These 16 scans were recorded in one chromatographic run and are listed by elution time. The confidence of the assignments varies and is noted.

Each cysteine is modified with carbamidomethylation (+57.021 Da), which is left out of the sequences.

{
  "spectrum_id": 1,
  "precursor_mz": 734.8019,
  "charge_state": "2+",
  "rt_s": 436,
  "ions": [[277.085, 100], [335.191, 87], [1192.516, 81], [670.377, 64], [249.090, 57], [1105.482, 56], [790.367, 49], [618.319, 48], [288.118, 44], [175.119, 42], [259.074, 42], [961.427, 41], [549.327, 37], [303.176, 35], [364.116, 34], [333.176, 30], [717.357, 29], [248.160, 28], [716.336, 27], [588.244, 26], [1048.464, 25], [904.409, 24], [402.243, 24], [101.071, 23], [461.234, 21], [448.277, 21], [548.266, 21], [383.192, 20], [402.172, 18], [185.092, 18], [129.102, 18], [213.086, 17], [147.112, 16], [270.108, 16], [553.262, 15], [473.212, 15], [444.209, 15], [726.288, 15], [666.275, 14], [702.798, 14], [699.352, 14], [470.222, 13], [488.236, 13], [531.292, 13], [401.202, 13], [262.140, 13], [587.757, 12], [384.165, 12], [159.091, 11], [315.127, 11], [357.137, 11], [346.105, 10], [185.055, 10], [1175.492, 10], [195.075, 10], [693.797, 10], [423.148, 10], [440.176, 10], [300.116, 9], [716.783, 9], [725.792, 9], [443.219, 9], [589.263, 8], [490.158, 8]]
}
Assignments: 175.119 (y1); 303.176 (y2); 402.243 (y3); 531.292 (y4); 618.319 (y5); 790.367 (y7); 904.409 (y8); 961.427 (y9); 1048.464 (y10); 1105.482 (y11); 1192.516 (y12); 277.085 (b2); 364.116 (b3); 1175.492 (y12-NH3); 587.757 (y12-H2O++); 588.244 (y12-NH3++); 213.086 (b2-CH4SO); 259.074 (b2-H2O); 300.116 (b3-CH4SO); 346.105 (b3-H2O); 357.137 (b4-CH4SO); 490.158 (b5-H2O); 249.090 (a2); 702.798 (prec-CH4SO++); 725.792 (prec-H2O++); 726.288 (prec-NH3++); 444.209 (internal SEVQ); 101.071 (imm(Q))
Plausible peptides:
- M(+15.99)ESGSGNGDSEVQR 99%
Modifications: oxidation on M1
Formula: C54H89N19O27S
Share of listed intensity explained: 54%
Cleavages seen: 11 of 13

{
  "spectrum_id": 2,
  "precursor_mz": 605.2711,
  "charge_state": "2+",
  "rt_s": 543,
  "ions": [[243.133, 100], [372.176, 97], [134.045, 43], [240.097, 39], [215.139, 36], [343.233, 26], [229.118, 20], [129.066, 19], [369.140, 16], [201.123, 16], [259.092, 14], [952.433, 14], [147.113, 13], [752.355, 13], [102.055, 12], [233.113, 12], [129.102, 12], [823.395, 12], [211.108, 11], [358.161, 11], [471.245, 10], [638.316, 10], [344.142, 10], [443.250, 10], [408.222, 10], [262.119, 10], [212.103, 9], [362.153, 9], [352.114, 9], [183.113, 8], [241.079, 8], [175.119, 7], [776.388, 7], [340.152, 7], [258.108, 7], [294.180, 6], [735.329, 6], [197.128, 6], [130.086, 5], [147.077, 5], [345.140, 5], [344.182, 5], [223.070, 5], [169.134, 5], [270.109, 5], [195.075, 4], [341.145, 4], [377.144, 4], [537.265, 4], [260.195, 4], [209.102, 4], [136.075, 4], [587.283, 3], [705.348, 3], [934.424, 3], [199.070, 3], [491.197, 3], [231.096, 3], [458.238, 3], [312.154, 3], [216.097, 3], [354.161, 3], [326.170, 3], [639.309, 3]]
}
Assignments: 147.113 (y1); 294.180 (y2); 408.222 (y3); 537.265 (y4); 638.316 (y5); 752.355 (y6); 823.395 (y7); 952.433 (y8); 258.108 (b2); 129.102 (y1-H2O); 130.086 (y1-NH3); 735.329 (y6-NH3); 934.424 (y8-H2O); 240.097 (b2-H2O); 241.079 (b2-NH3); 369.140 (b3-H2O); 102.055 (a1); 345.140 (internal NTE)
Plausible peptides:
- EQEANTENFK 99%
Modifications: none
Formula: C50H76N14O21
Share of listed intensity explained: 25%
Cleavages seen: 8 of 9

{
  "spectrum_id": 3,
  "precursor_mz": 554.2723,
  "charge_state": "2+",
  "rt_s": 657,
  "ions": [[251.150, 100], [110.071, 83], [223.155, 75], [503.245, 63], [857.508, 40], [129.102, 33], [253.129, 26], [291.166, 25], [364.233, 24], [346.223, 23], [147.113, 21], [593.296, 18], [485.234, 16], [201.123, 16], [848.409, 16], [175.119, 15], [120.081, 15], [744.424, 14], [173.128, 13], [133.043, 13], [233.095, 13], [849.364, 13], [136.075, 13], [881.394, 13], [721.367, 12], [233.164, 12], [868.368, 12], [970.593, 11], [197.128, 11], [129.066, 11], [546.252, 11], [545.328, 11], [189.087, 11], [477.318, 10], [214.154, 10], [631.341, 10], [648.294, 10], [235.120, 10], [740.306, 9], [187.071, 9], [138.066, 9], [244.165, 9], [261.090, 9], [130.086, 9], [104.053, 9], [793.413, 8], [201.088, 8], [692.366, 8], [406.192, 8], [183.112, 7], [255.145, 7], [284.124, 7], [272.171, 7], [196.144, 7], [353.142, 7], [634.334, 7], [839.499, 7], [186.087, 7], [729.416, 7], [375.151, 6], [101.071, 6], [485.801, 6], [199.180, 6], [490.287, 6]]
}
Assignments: 147.113 (y1); 593.296 (y5); 692.366 (y6); 793.413 (y7); 129.066 (b2); 186.087 (b3); 129.102 (y1-H2O); 130.086 (y1-NH3); 729.416 (y7-CH4SO); 101.071 (a2); 104.053 (imm(M))
Plausible peptides:
- AGGETVAEM(+15.99)VK 90%
Modifications: oxidation on M9
Formula: C45H78N12O18S
Share of listed intensity explained: 13%
Cleavages seen: 6 of 10

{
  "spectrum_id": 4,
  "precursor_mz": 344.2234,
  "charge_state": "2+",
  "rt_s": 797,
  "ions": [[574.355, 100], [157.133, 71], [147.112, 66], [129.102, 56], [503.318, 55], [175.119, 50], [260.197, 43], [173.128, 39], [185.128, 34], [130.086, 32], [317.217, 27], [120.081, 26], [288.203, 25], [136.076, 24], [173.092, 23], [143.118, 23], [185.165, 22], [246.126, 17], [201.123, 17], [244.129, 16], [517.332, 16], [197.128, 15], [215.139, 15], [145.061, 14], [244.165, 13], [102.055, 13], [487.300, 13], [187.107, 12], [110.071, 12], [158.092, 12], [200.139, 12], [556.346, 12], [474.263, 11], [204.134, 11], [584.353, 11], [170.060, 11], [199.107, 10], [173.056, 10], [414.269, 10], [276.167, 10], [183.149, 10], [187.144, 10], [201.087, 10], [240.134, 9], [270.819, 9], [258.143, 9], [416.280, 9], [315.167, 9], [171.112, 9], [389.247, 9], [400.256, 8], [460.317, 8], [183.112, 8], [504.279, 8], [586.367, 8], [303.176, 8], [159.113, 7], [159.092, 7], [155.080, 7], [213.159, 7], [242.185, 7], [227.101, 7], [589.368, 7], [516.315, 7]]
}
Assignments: 147.112 (y1); 260.197 (y2); 317.217 (y3); 503.318 (y5); 574.355 (y6); 185.128 (b2); 129.102 (y1-H2O); 130.086 (y1-NH3); 242.185 (y2-H2O); 556.346 (y6-H2O); 157.133 (a2); 244.165 (a3); 240.134 (internal ASV-H2O); 244.129 (internal SVG); 258.143 (internal ASV); 315.167 (internal ASVG)
Plausible peptides:
- IASVGLK 65%
- LASVVAK 35%
The evidence is split between these peptides.

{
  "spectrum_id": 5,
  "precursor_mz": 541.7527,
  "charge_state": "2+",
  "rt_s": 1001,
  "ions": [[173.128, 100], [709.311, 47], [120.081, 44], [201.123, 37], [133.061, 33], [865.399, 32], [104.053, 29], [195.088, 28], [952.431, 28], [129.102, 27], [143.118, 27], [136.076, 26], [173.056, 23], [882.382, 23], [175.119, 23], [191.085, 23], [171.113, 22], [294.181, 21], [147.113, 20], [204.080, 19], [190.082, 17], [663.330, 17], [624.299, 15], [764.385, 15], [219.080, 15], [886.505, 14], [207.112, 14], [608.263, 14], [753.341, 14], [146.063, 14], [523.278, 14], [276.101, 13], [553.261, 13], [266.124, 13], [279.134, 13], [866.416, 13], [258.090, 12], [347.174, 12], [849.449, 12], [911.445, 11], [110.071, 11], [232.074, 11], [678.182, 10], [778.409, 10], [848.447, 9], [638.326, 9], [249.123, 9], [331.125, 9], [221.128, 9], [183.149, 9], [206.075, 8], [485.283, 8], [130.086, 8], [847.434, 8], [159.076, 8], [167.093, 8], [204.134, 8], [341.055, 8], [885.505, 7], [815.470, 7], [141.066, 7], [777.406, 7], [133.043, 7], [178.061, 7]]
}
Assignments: 147.113 (y1); 294.181 (y2); 553.261 (y5); 624.299 (y6); 753.341 (y7); 882.382 (y8); 201.123 (b2); 129.102 (y1-H2O); 130.086 (y1-NH3); 173.128 (a2); 331.125 (internal ASGD); 120.081 (imm(F))
Plausible peptides:
- SLEEASGDFK 99%
Modifications: none
Formula: C46H71N11O19
Share of listed intensity explained: 30%
Cleavages seen: 6 of 9

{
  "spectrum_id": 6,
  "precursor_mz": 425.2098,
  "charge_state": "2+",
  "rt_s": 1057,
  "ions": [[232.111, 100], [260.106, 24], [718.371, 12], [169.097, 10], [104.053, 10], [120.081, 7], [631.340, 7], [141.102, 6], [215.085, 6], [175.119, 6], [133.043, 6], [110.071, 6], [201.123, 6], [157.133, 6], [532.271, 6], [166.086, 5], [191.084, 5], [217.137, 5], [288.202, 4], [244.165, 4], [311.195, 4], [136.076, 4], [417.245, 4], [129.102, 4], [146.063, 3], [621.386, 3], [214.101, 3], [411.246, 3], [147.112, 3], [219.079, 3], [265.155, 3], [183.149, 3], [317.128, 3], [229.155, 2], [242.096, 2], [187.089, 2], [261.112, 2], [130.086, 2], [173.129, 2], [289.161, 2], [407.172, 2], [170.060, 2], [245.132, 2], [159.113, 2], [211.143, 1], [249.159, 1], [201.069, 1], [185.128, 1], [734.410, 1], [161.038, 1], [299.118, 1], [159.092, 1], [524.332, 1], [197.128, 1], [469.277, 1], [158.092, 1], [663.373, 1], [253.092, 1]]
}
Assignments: 175.119 (y1); 288.202 (y2); 417.245 (y3); 532.271 (y4); 631.340 (y5); 718.371 (y6); 219.079 (b2); 158.092 (y1-NH3); 201.069 (b2-H2O); 191.084 (a2); 104.053 (imm(M))
Plausible peptides:
- MSVDEIR 99%
Modifications: none
Formula: C34H60N10O13S
Share of listed intensity explained: 18%
Cleavages seen: 6 of 6

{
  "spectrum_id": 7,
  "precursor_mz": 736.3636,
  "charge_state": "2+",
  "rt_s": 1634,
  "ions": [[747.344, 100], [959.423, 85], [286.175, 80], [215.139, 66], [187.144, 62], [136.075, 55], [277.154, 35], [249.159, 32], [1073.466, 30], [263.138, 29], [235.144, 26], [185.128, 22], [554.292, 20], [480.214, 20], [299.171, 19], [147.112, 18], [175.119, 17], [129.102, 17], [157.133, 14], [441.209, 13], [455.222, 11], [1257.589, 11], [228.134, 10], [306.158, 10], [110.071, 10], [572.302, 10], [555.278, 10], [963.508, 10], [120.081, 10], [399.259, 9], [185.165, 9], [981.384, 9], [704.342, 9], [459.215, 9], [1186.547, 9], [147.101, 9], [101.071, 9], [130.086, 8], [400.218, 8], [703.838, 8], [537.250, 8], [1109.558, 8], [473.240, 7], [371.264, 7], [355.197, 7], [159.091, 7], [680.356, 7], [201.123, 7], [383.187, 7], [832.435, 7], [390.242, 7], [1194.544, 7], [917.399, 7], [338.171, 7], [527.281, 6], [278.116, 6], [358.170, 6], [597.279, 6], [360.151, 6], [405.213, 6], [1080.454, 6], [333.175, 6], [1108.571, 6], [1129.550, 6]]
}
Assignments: 175.119 (y1); 306.158 (y2); 747.344 (y6); 959.423 (y8); 480.214 (y8++); 1073.466 (y9); 1186.547 (y10); 1257.589 (y11); 215.139 (b2); 286.175 (b3); 399.259 (b4); 187.144 (a2); 371.264 (a4); 157.133 (internal IA-CO); 185.128 (internal IA); 228.134 (internal LN); 299.171 (internal ALN)
Plausible peptides:
- TIALNPDPNTEMR 99%
Modifications: none
Formula: C61H102N18O22S
Share of listed intensity explained: 52%
Cleavages seen: 7 of 12

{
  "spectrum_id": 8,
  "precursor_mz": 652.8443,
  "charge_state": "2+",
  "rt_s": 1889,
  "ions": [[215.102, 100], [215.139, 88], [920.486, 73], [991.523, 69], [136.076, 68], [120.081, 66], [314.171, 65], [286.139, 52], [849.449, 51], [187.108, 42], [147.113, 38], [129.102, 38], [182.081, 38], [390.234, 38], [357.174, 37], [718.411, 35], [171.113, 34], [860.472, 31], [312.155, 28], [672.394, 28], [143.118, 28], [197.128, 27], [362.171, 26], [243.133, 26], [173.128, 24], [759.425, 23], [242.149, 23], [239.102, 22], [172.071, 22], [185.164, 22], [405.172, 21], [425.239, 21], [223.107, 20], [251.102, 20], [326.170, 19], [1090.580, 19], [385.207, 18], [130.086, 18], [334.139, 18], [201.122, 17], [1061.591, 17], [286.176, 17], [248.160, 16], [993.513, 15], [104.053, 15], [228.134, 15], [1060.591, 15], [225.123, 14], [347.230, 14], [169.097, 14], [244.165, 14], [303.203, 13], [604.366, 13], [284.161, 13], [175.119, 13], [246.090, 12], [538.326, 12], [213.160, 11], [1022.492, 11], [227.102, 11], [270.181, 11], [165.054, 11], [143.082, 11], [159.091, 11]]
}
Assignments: 147.113 (y1); 303.203 (y3); 390.234 (y4); 604.366 (y6); 718.411 (y7); 849.449 (y8); 920.486 (y9); 991.523 (y10); 215.102 (b2); 314.171 (b3); 385.207 (b4); 129.102 (y1-H2O); 130.086 (y1-NH3); 187.108 (a2); 286.176 (a3); 242.149 (internal VAA); 286.139 (internal DVA); 357.174 (internal DVAA); 104.053 (imm(M))
Plausible peptides:
- VDVAAMNTISGVK 90%
Modifications: none
Formula: C55H97N15O19S
Share of listed intensity explained: 43%
Cleavages seen: 9 of 12

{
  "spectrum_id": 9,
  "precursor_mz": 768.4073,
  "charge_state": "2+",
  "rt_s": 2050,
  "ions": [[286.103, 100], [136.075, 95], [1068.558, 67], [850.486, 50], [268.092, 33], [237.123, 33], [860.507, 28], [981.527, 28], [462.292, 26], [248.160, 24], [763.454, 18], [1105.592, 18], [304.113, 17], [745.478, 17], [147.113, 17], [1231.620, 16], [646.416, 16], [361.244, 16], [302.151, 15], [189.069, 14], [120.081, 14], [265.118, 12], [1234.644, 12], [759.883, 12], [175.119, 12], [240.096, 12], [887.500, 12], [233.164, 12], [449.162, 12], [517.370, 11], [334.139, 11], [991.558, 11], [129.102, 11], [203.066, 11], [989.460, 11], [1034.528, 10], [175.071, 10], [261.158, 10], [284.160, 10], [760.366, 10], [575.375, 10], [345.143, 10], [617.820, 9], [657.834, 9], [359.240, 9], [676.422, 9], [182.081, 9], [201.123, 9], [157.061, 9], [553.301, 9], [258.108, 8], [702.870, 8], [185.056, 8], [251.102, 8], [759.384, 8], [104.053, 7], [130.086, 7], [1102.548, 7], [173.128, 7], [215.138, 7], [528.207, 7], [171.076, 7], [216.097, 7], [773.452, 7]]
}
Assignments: 175.119 (y1); 359.240 (y3); 773.452 (y7); 887.500 (y8); 1034.528 (y9); 1234.644 (y11); 617.820 (y11++); 201.123 (b2); 284.160 (b3-H2O); 173.128 (a2); 104.053 (imm(M))
Plausible peptides:
- VTTSLM(+15.99)NSDVIAIR 90%
Modifications: oxidation on M6
Formula: C64H114N18O23S
Share of listed intensity explained: 10%
Cleavages seen: 7 of 13
Probable second peptide in the scan: DSTYSMSSTLTLTK (2+, m/z 767.87): 147.113 (y1); 203.066 (b2); 248.160 (y2); 304.113 (b3); 361.244 (y3); 462.292 (y4); 575.375 (y5); 676.422 (y6); 763.454 (y7); 850.486 (y8); 981.527 (y9); 1068.558 (y10); 1231.620 (y11)

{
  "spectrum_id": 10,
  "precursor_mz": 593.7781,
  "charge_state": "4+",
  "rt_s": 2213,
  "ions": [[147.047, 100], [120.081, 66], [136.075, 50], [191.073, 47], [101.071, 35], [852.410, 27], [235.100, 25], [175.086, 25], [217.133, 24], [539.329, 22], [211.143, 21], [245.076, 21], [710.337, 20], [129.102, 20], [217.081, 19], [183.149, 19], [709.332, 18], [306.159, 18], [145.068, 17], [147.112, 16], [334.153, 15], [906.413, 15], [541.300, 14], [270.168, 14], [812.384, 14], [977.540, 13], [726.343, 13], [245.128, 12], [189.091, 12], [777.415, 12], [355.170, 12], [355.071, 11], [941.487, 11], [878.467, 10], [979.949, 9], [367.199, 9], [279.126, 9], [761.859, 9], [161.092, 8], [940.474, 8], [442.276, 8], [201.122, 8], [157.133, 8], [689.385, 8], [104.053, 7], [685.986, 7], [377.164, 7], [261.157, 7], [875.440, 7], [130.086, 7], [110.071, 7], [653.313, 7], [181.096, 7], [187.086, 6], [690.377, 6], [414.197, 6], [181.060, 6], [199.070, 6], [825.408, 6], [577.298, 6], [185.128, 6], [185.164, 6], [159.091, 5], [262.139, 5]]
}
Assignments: 147.112 (y1); 367.199 (y3); 726.343 (y12++); 761.859 (y13++); 812.384 (y14++); 906.413 (y16++); 979.949 (y17++); 685.986 (y18+++); 414.197 (b4); 129.102 (y1-H2O); 130.086 (y1-NH3); 161.092 (a2); 101.071 (imm(Q)); 104.053 (imm(M)); 110.071 (imm(H)); 120.081 (imm(F)); 136.075 (imm(Y))
Plausible peptides:
- TSQPFGMTAGEHFELKEDGYK 90%
Modifications: none
Formula: C105H154N26O35S
Share of listed intensity explained: 30%
Cleavages seen: 8 of 20

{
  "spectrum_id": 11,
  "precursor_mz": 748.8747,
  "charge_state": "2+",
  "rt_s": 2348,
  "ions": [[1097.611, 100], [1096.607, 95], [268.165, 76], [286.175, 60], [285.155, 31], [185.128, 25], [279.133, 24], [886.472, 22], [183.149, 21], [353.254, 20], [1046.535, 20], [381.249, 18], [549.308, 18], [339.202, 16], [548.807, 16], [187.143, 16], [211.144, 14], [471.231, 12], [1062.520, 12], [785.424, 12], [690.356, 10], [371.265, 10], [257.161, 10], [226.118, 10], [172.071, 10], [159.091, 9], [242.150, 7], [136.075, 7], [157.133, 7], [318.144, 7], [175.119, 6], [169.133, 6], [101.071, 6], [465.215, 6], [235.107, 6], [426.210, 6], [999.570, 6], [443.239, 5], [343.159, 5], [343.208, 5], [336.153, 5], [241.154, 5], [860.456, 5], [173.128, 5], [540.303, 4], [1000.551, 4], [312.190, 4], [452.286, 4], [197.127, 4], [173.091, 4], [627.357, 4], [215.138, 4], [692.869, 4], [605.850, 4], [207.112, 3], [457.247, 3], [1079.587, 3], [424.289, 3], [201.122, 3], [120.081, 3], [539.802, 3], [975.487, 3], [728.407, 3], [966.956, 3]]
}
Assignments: 175.119 (y1); 690.356 (y6); 860.456 (y8); 975.487 (y9); 1062.520 (y10); 235.107 (b2); 336.153 (b3); 785.424 (y7-H2O); 318.144 (b3-H2O); 207.112 (a2); 120.081 (imm(F)); 136.075 (imm(Y))
Plausible peptides:
- YATVSDGLPVGFDR 90%
Modifications: none
Formula: C67H101N17O22
Share of listed intensity explained: 9%
Cleavages seen: 7 of 13

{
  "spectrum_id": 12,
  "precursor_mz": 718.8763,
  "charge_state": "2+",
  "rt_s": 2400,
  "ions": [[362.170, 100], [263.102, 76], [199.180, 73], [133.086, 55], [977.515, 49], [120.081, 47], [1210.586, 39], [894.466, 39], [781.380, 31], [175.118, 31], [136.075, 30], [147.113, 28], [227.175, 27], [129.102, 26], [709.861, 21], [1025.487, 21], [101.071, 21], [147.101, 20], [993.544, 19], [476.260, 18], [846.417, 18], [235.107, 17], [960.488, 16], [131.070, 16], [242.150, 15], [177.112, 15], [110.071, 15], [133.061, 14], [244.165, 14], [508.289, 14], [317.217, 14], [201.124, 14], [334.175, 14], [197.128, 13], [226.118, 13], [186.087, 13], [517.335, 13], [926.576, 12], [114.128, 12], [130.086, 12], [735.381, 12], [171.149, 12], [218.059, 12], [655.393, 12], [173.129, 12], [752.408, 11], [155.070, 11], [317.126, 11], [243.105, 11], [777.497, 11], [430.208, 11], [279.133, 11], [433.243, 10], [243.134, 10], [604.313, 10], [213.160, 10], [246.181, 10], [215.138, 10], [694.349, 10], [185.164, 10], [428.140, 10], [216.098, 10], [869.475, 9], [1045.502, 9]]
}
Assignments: 147.113 (y1); 246.181 (y2); 317.217 (y3); 517.335 (y5); 216.098 (b2); 129.102 (y1-H2O); 130.086 (y1-NH3); 428.140 (b4-NH3); 101.071 (a1); 709.861 (prec-H2O++); 120.081 (imm(F))
Plausible peptides:
- QSNDSQFLSLAVK 90%
Modifications: none
Formula: C62H101N17O22
Share of listed intensity explained: 16%
Cleavages seen: 5 of 12

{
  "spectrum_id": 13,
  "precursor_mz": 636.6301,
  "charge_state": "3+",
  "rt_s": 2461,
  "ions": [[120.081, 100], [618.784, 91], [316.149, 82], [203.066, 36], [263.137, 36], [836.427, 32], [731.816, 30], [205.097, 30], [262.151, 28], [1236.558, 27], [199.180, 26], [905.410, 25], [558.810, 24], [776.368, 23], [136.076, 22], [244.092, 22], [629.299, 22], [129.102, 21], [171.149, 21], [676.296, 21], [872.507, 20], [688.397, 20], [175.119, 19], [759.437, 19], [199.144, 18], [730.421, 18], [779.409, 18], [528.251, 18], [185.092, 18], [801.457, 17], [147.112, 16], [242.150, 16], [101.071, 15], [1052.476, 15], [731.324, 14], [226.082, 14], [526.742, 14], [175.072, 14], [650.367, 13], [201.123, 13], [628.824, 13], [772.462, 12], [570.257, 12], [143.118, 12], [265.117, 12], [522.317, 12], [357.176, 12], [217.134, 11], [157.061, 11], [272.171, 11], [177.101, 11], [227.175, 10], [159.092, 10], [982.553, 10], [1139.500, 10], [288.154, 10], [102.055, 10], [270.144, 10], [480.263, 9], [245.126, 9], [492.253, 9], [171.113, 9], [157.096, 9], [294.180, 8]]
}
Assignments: 175.119 (y1); 262.151 (y2); 528.251 (y4); 629.299 (y5); 776.368 (y6); 905.410 (y7); 1052.476 (y8); 526.742 (y8++); 1139.500 (y9); 570.257 (y9++); 1236.558 (y10); 618.784 (y10++); 676.296 (y11++); 203.066 (b2); 316.149 (b3); 245.126 (y2-NH3); 731.324 (y12-H2O++); 731.816 (y12-NH3++); 175.072 (a2); 288.154 (a3); 157.096 (internal PS-CO); 185.092 (internal PS); 199.180 (internal LL-CO); 227.175 (internal LL); 242.150 (internal LQ); 244.092 (internal QD); 357.176 (internal LQD); 101.071 (imm(Q)); 102.055 (imm(E)); 120.081 (imm(F))
Plausible peptides:
- SDLLQDPSFEFTHESR 99%
Modifications: none
Formula: C83H122N22O30
Share of listed intensity explained: 58%
Cleavages seen: 12 of 15

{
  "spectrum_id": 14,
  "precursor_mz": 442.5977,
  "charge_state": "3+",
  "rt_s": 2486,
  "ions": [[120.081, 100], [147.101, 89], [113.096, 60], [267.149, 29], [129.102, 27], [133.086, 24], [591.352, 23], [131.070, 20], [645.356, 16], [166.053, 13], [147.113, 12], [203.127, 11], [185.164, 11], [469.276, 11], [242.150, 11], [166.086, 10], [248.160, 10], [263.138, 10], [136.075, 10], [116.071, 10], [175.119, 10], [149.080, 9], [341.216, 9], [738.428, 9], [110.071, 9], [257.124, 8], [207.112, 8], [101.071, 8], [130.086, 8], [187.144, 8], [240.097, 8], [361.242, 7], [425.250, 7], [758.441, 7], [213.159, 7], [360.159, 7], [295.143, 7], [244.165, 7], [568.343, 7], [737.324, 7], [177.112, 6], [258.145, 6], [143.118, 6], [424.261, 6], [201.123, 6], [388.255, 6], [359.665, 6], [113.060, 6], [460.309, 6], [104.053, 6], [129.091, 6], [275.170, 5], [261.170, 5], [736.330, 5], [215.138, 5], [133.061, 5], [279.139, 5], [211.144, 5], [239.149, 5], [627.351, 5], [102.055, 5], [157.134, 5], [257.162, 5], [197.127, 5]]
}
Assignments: 147.113 (y1); 275.170 (y2); 388.255 (y3); 645.356 (y5); 758.441 (y6); 213.159 (b2); 341.216 (b3); 469.276 (b4); 568.343 (b5); 129.102 (y1-H2O); 130.086 (y1-NH3); 257.162 (y2-H2O); 258.145 (y2-NH3); 627.351 (y5-H2O); 185.164 (a2); 101.071 (imm(Q)); 102.055 (imm(E))
Plausible peptides:
- VLQQVIEQLQK 90%
Modifications: none
Formula: C59H104N16O18
Share of listed intensity explained: 19%
Cleavages seen: 8 of 10

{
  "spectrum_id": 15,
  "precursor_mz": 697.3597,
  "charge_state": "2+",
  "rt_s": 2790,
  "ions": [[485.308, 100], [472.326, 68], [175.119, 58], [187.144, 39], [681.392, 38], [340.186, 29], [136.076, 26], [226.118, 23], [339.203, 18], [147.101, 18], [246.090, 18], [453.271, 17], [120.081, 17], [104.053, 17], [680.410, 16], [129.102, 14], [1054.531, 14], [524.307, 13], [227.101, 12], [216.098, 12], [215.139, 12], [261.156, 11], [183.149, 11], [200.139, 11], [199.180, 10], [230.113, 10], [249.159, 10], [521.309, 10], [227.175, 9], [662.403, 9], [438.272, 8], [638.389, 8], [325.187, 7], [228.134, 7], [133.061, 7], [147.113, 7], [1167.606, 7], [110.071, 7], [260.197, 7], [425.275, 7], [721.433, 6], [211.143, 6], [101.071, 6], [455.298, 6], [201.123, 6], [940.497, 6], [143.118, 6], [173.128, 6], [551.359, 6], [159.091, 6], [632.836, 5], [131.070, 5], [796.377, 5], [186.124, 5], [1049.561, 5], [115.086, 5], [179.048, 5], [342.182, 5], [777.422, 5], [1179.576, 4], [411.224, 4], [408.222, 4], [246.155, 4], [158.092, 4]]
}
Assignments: 147.113 (y1); 261.156 (y2); 408.222 (y3); 521.309 (y4); 411.224 (y6++); 1179.576 (y9); 215.139 (b2); 129.102 (y1-H2O); 187.144 (a2); 101.071 (imm(Q)); 120.081 (imm(F)); 159.091 (imm(W))
Plausible peptides:
- TIEQTWNLFNK 90%
Modifications: none
Formula: C64H96N16O19
Share of listed intensity explained: 15%
Cleavages seen: 6 of 10

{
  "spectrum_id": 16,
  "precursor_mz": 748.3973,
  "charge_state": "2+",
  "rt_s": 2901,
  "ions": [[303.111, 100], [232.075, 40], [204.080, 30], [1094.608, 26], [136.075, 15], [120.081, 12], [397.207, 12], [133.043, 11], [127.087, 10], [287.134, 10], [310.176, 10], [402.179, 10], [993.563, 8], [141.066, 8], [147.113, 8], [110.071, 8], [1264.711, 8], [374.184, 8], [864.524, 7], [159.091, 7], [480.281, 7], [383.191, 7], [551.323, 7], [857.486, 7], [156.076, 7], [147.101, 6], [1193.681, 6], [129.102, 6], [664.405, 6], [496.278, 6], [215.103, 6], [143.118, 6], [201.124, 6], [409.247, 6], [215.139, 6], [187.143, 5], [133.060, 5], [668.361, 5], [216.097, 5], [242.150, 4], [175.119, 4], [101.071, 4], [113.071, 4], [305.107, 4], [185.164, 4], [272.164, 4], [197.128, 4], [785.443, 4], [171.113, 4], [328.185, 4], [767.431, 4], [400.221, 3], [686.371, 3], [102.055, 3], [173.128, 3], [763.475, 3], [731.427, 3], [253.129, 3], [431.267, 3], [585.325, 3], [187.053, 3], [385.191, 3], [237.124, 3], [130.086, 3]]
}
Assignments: 147.113 (y1); 310.176 (y2); 409.247 (y3); 480.281 (y4); 551.323 (y5); 664.405 (y6); 763.475 (y7); 864.524 (y8); 993.563 (y9); 1094.608 (y10); 1193.681 (y11); 1264.711 (y12); 232.075 (b2); 303.111 (b3); 402.179 (b4); 129.102 (y1-H2O); 130.086 (y1-NH3); 133.043 (a1); 204.080 (a2); 374.184 (a4); 143.118 (internal AV-CO); 171.113 (internal AV); 173.128 (internal VT-CO); 201.124 (internal VT); 242.150 (internal AAV); 102.055 (imm(E)); 136.075 (imm(Y))
Plausible peptides:
- CAAVTETVLAAVYK 99%
Modifications: only the fixed ones
Formula: C66H110N16O21S
Share of listed intensity explained: 64%
Cleavages seen: 12 of 13

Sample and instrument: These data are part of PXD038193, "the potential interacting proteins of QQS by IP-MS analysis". Source organism: Arabidopsis thaliana. The study looks for proteins that interact with QQS in Arabidopsis anthers at flower stages 12-15. Anthers from plants overexpressing tagged QQS (35S:QQS-Flag or 35S:QQS-GFP) and from wild type were immunoprecipitated with anti-FLAG or anti-GFP and analysed by MS. Wild type serves as the background control for each tag. Experimental condition: material: anthers; time: flower stage 12-15; genotype: QQS overexpression (35S:QQS-GFP); extract: anti-GFP immunoprecipitation. Protease for the digest: trypsin. MS instrument: LTQ | fragmentation: HCD.